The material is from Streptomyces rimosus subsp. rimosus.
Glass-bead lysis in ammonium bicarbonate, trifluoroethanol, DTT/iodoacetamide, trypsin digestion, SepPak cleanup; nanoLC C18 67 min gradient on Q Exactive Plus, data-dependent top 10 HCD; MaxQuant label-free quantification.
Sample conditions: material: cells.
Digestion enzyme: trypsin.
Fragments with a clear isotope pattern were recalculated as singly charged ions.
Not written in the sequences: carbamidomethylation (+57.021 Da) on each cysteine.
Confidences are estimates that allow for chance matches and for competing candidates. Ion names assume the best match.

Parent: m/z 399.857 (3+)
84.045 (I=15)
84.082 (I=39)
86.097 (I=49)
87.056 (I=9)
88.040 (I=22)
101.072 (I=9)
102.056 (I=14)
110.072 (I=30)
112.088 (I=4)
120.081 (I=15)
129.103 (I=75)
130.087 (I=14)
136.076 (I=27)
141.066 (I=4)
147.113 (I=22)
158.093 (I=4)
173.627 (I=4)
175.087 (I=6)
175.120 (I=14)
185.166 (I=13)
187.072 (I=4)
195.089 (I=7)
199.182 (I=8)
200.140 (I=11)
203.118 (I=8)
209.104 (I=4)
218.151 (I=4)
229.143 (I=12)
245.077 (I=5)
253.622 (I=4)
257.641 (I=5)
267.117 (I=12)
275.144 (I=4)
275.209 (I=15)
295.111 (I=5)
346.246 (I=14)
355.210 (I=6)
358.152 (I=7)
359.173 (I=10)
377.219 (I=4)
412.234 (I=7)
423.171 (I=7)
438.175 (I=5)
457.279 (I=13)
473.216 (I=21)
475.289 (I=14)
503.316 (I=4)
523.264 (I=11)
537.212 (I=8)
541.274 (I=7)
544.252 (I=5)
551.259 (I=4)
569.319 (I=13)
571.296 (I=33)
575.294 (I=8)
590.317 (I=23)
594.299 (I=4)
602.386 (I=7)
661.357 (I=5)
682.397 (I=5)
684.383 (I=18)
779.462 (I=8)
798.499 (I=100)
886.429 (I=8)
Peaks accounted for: 147.113 y1 +K, 275.209 y2 +K, 346.246 y3 +A, 173.627 y3(2+), 475.289 y4 +E, 590.317 y5 +D, 661.357 y6 +A, 295.111 b2 +M(+15.99)F, 423.171 b3 +Q, 537.212 b4 +N, 129.103 y1-H2O, 130.087 y1-NH3, 457.279 y4-H2O, 229.143 y4-H2O(2+), 886.429 y8-NH3, 359.173 b3-CH4SO, 473.216 b4-CH4SO, 544.252 b5-CH4SO, 267.117 a2, 84.045 imm(E-H2O), 84.082 imm(K-NH3), 87.056 imm(N), 88.040 imm(D), 101.072 imm(Q), 102.056 imm(E), 120.081 imm(F)
Candidate: M(+15.99)FQNADEAKK
Match probability: 99%
Modified residues: oxidation on M1
Calculated mass: 1196.5496 Da
Backbone bonds with an ion: 8 of 9
Protein match: Glutamine synthetase (glnA3, A0ABY3Z7X3)
Neutral mass: 1196.549 Da
Residues whose order the peaks leave open: M1-F2